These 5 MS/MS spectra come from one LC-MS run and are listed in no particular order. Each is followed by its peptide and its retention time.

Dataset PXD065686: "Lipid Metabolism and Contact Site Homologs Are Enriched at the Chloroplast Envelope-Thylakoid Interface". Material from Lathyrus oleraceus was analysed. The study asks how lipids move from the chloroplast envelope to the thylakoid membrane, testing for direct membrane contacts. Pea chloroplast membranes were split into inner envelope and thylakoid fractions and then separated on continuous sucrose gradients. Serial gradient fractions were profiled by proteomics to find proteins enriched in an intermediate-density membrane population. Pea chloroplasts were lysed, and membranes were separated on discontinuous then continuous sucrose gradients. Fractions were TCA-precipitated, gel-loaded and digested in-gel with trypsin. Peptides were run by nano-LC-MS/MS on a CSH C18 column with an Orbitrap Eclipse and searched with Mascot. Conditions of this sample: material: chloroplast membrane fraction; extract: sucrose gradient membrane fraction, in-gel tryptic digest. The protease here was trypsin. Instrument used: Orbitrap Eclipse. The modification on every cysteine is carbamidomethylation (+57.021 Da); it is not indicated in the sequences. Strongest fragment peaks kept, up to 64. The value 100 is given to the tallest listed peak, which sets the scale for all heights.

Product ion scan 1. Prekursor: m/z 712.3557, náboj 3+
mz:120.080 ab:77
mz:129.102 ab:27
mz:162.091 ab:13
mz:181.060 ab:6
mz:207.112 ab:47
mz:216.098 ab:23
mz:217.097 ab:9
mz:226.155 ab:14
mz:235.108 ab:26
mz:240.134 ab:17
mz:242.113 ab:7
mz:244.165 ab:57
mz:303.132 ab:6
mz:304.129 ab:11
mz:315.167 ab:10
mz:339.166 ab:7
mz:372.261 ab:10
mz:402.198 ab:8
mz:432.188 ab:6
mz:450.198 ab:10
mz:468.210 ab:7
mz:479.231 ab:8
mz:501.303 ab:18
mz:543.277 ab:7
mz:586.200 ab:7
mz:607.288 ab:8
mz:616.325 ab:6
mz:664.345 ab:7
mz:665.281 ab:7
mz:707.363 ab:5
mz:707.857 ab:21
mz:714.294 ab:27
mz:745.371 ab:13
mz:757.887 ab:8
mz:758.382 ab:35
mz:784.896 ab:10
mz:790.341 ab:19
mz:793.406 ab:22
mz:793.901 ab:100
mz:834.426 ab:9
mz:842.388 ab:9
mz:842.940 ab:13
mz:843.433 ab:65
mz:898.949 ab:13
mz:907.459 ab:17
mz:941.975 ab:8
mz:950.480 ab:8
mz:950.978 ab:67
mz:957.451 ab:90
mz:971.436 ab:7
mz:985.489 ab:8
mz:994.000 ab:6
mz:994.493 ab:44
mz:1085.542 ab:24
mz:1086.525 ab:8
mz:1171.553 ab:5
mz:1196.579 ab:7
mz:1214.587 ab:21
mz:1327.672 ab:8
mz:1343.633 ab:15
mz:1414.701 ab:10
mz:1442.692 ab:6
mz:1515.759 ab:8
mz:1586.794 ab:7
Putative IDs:
1) FSSQVATSIQ[+0.9840]KPDEDEKPK (99%)
Marked peaks:
mz,ion
120.080,immonium F
129.102,y1-H2O
207.112,a2
216.098,internal SQ
217.097,b2-H2O
226.155,y2-H2O
235.108,b2
244.165,y2
303.132,internal SSQ
304.129,b3-H2O
315.167,internal SQV
372.261,y3
402.198,internal SSQV
432.188,b4-H2O
450.198,b4
479.231,y8++
501.303,y4
543.277,y9++
586.200,internal PDEDE
616.325,y5
664.345,y11++
707.857,y12++
714.294,internal PDEDEK
745.371,y6
758.382,y13++
784.896,y14-H2O++
793.901,y14++
834.426,y15-H2O++
842.388,y7-H2O
843.433,y15++
898.949,y16-NH3++
907.459,y16++
941.975,y17-H2O++
950.978,y17++
957.451,y8
985.489,y18-H2O++
994.493,y18++
1085.542,y9
1196.579,y10-H2O
1214.587,y10
1327.672,y11
1414.701,y12
1515.759,y13
1586.794,y14
Retention time: 35.5 min

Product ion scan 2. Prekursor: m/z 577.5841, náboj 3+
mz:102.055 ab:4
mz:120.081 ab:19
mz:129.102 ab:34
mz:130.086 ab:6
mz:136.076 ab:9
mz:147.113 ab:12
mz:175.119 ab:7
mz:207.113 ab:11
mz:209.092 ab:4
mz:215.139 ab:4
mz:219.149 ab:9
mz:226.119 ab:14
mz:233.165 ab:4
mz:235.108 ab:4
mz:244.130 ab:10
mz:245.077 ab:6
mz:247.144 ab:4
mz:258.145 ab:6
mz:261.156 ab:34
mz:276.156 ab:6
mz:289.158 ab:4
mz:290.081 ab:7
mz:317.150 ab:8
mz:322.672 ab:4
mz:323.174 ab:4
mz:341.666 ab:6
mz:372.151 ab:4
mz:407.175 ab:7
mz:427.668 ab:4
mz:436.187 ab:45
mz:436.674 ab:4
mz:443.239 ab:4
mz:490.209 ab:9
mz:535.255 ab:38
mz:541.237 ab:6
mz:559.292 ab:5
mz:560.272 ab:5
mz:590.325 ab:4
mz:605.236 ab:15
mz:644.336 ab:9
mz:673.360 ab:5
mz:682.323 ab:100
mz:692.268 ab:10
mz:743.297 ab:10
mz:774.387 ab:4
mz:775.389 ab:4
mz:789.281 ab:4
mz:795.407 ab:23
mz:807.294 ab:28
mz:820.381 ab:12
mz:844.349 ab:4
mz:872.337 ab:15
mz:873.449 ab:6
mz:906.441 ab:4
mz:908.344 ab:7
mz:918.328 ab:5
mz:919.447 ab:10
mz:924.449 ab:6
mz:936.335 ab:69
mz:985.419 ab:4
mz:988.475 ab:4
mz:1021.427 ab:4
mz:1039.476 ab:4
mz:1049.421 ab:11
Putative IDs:
1) GREM[+15.9949]N[+0.9840]SDEIFVCEK (99%)
Marked peaks:
mz,ion
102.055,immonium E
120.081,immonium F
129.102,y1-H2O
130.086,y1-NH3
147.113,y1
219.149,internal FV-CO
245.077,internal DE
247.144,internal FV
258.145,y2-H2O
276.156,y2
290.081,internal CE
341.666,y5++
407.175,internal FVC
436.187,y3
490.209,b4
535.255,y4
541.237,b5-CH4SO
605.236,b5
682.323,y5
692.268,b6
743.297,b7-CH4SO
789.281,b7-H2O
795.407,y6
807.294,b7
872.337,b8-CH4SO
906.441,y7-H2O
908.344,a8
918.328,b8-H2O
924.449,y7
936.335,b8
985.419,b9-CH4SO
1021.427,a9
1039.476,y8
1049.421,b9
Retention time: 37.1 min

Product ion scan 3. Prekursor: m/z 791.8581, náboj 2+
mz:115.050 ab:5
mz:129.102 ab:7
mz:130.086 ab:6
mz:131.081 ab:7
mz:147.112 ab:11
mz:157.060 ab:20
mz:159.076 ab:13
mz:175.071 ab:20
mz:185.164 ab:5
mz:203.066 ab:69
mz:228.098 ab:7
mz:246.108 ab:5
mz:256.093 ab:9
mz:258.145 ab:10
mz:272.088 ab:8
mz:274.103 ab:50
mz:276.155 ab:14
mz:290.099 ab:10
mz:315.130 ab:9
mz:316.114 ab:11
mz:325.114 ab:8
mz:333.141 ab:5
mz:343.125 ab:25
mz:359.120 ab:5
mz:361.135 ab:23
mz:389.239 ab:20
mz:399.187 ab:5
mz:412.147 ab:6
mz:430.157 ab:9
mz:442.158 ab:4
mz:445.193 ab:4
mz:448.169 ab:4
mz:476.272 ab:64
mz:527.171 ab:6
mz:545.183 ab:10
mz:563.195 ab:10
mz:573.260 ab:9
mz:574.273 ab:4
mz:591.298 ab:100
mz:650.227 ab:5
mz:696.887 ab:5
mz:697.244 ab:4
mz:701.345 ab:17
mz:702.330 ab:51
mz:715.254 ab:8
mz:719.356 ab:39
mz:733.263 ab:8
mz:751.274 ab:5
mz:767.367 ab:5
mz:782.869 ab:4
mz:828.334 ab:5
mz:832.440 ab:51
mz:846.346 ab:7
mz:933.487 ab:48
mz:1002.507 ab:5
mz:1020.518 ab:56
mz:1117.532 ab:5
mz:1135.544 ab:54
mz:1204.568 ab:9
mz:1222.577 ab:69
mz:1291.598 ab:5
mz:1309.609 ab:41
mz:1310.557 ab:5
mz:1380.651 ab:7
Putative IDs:
1) SDASSDSTLQN[+0.9840]SLEK (99%)
Marked peaks:
mz,ion
129.102,y1-H2O
130.086,y1-NH3
131.081,internal AS-CO
147.112,y1
159.076,internal AS
175.071,a2
203.066,b2
246.108,a3
256.093,b3-H2O
258.145,y2-H2O
272.088,internal SSD-H2O
274.103,b3
276.155,y2
290.099,internal SSD
333.141,a4
343.125,b4-H2O
361.135,b4
389.239,y3
430.157,b5-H2O
445.193,internal N[+0.9840]SLE
448.169,b5
476.272,y4
545.183,b6-H2O
563.195,b6
574.273,y5-NH3
591.298,y5
650.227,b7
701.345,y6-H2O
702.330,y6-NH3
719.356,y6
733.263,b8-H2O
751.274,b8
832.440,y7
846.346,b9-H2O
933.487,y8
1002.507,y9-H2O
1020.518,y9
1117.532,y10-H2O
1135.544,y10
1204.568,y11-H2O
1222.577,y11
1291.598,y12-H2O
1309.609,y12
1380.651,y13
Retention time: 27.9 min

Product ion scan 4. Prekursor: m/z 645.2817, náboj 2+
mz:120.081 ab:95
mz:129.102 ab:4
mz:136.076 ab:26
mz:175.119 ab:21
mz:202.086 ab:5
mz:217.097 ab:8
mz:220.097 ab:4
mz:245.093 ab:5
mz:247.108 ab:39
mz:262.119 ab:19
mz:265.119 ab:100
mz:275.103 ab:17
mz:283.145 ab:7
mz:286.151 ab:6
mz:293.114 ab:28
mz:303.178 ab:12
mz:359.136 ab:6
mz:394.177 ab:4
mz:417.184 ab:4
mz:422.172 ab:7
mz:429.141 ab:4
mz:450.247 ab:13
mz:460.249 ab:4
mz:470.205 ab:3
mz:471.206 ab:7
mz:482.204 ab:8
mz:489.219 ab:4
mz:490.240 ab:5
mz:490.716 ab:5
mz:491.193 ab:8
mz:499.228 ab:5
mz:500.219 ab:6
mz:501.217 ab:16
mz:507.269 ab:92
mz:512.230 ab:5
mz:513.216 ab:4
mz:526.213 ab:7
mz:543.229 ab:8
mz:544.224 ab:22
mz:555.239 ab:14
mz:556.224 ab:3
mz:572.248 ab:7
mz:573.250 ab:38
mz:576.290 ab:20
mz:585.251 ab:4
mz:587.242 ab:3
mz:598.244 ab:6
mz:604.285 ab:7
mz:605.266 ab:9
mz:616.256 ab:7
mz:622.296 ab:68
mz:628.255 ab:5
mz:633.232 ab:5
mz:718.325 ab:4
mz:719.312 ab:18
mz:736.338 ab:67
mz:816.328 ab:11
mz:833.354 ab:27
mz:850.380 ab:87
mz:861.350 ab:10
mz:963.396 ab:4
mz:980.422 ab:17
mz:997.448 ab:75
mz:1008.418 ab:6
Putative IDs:
1) EYFNNN[+0.9840]GFQR (99%)
Marked peaks:
mz,ion
120.081,immonium F
136.076,immonium Y
175.119,y1
262.119,internal FN
265.119,a2
275.103,b2-H2O
286.151,y2-NH3
293.114,b2
303.178,y2
417.184,y7-NH3++
422.172,b3-H2O
450.247,y3
490.240,y4-NH3
490.716,y8-NH3++
499.228,y8++
507.269,y4
572.248,y9-NH3++
605.266,y5-NH3
622.296,y5
719.312,y6-NH3
736.338,y6
833.354,y7-NH3
850.380,y7
980.422,y8-NH3
997.448,y8
Retention time: 44.1 min

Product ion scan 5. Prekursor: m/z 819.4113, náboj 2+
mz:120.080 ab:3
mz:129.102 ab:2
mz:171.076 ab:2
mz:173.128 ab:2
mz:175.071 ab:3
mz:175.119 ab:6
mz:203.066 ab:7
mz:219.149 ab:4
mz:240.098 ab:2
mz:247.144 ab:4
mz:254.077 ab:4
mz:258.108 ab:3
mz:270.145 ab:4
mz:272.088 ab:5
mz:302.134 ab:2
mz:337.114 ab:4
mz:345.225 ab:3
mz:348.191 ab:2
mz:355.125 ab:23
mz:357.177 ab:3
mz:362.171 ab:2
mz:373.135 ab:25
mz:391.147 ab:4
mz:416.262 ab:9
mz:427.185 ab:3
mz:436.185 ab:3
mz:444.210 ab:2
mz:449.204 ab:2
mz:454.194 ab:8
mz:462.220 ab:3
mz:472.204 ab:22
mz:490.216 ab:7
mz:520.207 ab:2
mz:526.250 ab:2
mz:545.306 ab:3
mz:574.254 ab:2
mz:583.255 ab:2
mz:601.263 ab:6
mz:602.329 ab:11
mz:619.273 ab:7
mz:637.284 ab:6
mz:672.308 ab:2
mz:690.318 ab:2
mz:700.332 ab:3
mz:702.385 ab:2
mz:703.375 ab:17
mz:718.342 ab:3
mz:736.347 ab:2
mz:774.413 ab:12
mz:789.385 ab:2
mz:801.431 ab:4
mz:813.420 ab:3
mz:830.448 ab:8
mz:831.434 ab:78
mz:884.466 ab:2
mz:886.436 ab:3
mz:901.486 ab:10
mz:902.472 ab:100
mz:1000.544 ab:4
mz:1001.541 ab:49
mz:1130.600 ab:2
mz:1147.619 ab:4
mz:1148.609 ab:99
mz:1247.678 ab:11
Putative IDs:
1) DSSTVFVAGATGQ[+0.9840]AGIR (99%)
Marked peaks:
mz,ion
120.080,immonium F
175.071,a2
175.119,y1
203.066,b2
219.149,internal VF-CO
247.144,internal VF
258.108,internal GQ[+0.9840]A
272.088,b3-H2O
345.225,y3
348.191,internal TVF
373.135,b4-H2O
391.147,b4
416.262,y4
462.220,a5
472.204,b5-H2O
490.216,b5
545.306,y5
602.329,y6
619.273,b6-H2O
637.284,b6
703.375,y7
718.342,b7-H2O
736.347,b7
774.413,y8
789.385,b8-H2O
813.420,y9-H2O
831.434,y9
884.466,y10-H2O
902.472,y10
1001.541,y11
1130.600,y12-H2O
1148.609,y12
1247.678,y13
Retention time: 66.9 min